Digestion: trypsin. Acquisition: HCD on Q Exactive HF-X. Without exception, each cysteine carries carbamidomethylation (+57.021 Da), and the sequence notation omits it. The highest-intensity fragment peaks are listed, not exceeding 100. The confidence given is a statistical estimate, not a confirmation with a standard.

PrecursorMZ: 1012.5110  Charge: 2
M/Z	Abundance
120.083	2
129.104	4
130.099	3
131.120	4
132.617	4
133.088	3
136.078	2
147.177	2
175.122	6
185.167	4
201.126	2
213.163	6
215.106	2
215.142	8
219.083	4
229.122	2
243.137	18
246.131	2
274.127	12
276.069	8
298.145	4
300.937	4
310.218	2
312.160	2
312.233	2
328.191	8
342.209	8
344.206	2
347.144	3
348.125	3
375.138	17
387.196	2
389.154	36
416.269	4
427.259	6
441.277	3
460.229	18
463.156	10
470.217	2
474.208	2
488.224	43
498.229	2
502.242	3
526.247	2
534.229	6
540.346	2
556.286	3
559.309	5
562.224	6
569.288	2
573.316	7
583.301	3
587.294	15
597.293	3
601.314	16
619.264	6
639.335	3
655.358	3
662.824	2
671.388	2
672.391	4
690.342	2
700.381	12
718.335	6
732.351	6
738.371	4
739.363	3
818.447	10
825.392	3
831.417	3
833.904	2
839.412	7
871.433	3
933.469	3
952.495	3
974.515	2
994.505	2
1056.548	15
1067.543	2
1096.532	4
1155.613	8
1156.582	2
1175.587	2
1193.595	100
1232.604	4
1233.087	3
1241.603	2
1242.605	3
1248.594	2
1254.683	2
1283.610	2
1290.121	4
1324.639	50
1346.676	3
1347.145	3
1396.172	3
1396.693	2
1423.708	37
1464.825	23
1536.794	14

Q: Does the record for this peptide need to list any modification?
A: No.

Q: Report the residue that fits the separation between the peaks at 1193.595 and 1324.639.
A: The gap amounts to 131.044; the matching residue is methionine (M) at residue mass 131.040.

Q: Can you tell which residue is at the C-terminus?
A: That is arginine (R).

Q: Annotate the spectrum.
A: y1 = 175.122 | y3 = 416.269 | y7 = 818.447 | y8 = 933.469 | y9 = 1096.532 | y10 = 1193.595 | y11 = 1324.639 | y11++ = 662.824 | y12 = 1423.708 | y13 = 1536.794 | b2 = 274.127 | b3 = 389.154 | b4 = 488.224 | b5 = 601.314 | b6 = 700.381 | b7 = 831.417 | y10-H2O = 1175.587 | b4-H2O = 470.217 | b5-H2O = 583.301 | a2 = 246.131 | a4 = 460.229 | a5 = 573.316 | internal-VI-CO = 185.167 | internal-VI = 213.163 | internal-DV = 215.106 | internal-CD = 276.069 | internal-VIV = 312.233 | internal-DVI = 328.191 | internal-IVM = 344.206 | internal-CDV = 375.138 | internal-DVIV = 427.259 | Imm-Y = 136.078

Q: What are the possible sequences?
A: LCDVIVMPYDTTAEQIR
Confidence: confident